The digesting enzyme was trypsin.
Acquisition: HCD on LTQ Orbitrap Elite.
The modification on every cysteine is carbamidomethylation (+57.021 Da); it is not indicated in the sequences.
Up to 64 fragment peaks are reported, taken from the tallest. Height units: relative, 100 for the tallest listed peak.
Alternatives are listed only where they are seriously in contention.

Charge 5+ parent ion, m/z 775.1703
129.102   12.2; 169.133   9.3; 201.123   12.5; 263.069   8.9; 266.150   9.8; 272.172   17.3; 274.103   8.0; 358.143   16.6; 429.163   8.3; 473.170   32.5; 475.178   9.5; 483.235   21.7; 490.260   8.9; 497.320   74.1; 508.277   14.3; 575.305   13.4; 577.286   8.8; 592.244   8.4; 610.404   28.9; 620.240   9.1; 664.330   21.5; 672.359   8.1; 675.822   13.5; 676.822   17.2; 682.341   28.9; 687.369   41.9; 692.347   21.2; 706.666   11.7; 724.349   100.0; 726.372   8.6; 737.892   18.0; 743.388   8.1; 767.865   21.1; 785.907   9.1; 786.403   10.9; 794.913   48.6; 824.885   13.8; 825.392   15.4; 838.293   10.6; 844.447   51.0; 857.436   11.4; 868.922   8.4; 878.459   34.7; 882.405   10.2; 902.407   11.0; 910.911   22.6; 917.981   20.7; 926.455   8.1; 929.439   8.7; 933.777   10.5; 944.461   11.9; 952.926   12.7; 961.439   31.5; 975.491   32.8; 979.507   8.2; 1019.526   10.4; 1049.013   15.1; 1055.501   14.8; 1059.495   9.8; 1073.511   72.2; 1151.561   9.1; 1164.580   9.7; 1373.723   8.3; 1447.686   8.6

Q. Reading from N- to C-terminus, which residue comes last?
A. Arginine, i.e. R.

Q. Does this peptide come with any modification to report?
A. Yes, the following: oxidation on M30.

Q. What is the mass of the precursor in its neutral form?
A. 3870.815 Da; that is (m/z − 1.00728) times 5.

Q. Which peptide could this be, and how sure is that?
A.
1) VKLEGSENSEPPALESSPVTGDNSPSEDFM[Oxidation]DIPKPR [very high]

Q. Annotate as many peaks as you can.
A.
internal-VT 201.123
internal-M[Oxidation]D 263.069
internal-PPA 266.150
y2 272.172
internal-EGS 274.103
internal-PSED 429.163
y12+++ 483.235
y4 497.320
internal-PPALE 508.277
y5 610.404
y11++ 675.822
y12-CH4SO++ 692.347
y19+++ 706.666
y12++ 724.349
b14++ 726.372
b7 743.388
y13++ 767.865
y14++ 824.885
y14++ 13C 825.392
b8 857.436
b17-H2O++ 868.922
y15++ 882.405
y16++ 910.911
b18++ 926.455
y17-CH4SO++ 929.439
y26+++ 933.777
b9 944.461
y17-NH3++ 952.926
y17++ 961.439
y8 1019.526
b10-H2O 1055.501
y19++ 1059.495
b10 1073.511
y12 1447.686

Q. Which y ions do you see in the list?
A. y2, y4, y5, y8, y11, y12, y13, y14, y15, y16, y17, y19 and y26.

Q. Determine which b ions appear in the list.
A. b7, b8, b9, b10, b14 and b18.

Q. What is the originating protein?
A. Transcription regulatory protein SNF2 (SNF2, P22082), residues 1455 to 1490.